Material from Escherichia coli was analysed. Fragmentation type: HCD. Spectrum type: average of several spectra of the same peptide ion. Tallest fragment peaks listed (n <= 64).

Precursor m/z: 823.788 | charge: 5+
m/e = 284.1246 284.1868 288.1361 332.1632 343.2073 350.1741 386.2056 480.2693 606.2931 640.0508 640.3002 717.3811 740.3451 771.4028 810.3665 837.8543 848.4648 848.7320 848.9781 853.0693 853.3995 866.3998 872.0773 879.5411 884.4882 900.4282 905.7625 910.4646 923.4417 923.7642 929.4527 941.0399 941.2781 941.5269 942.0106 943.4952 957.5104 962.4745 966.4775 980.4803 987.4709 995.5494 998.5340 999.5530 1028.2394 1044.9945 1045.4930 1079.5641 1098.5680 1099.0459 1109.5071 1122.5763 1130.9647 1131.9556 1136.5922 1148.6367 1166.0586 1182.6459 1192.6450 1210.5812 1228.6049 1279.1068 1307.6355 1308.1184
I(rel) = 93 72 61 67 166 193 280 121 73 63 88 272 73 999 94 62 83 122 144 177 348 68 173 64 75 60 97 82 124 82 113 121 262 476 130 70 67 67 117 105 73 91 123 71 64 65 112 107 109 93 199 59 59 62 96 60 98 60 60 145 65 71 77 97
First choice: IESFFGELGFTVATGPEIEDDYHN[Deamidated]FDALN[Deamidated]IPGHHPAR (0.60)
Labelled peaks:
| m/z | ion |
|---|---|
| 284.1246 | int. GPE |
| 343.2073 | y3 |
| 386.2056 | y7²⁺ |
| 480.2693 | y4 |
| 606.2931 | b5-H2O |
| 771.4028 | y7 |
| 810.3665 | b7 |
| 884.4882 | y8 |
| 923.4417 | b8 |
| 962.4745 | b9-H2O |
| 980.4803 | b9 |
| 1210.5812 | b11-H2O |
| 1228.6049 | b11 |